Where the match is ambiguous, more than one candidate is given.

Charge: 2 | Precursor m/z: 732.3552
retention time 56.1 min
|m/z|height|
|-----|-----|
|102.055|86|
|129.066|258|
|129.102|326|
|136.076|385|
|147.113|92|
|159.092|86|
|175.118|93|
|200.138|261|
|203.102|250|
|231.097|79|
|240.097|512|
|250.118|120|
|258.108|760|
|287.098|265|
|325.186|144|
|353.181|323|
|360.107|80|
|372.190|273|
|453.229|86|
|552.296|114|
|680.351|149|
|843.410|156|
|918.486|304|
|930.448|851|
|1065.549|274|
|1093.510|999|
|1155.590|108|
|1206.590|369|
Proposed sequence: EQIYSYQVMFR (prob. 0.99)
PTMs: none | Elemental formula: C67H98N16O19S | Precursor mass error: +3.0 ppm | Protein match: Branchpoint-bridging protein (MSL5, Q12186)
Assignments: a1 (102.055), immonium Y (136.076), y1 (175.118), b2-H2O (240.097), b2 (258.108), b3-H2O (353.181), y3 (453.229), y4 (552.296), y5 (680.351), y6 (843.410), y7 (930.448), y8 (1093.510), y9 (1206.590)

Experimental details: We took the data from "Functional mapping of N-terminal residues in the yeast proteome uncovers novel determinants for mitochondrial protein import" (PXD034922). The sample material stems from Saccharomyces cerevisiae. The study tests whether N-terminal acetyltransferases NatA, NatB and NatC bind translating ribosomes that make specific sets of proteins, especially mitochondrial precursors for NatC. Protein A-tagged catalytic subunits (Ard1p, Nat3p, Mak3p) were immunoprecipitated by selective translating ribosome affinity purification, with an untagged strain as control. Co-purified proteins were identified by label-free LC-MS/MS in two independent experiments. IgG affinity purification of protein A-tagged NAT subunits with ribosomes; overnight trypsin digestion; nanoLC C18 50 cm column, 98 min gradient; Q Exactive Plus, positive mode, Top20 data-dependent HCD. Sample conditions: strain: BY4741; material: cells; genotype: ARD1-protein A tagged; treatment: bait Ard1p (NatA); extract: IgG affinity purification of translating ribosomes (sel-TRAP). Protein cleavage by trypsin. Frag. method: HCD.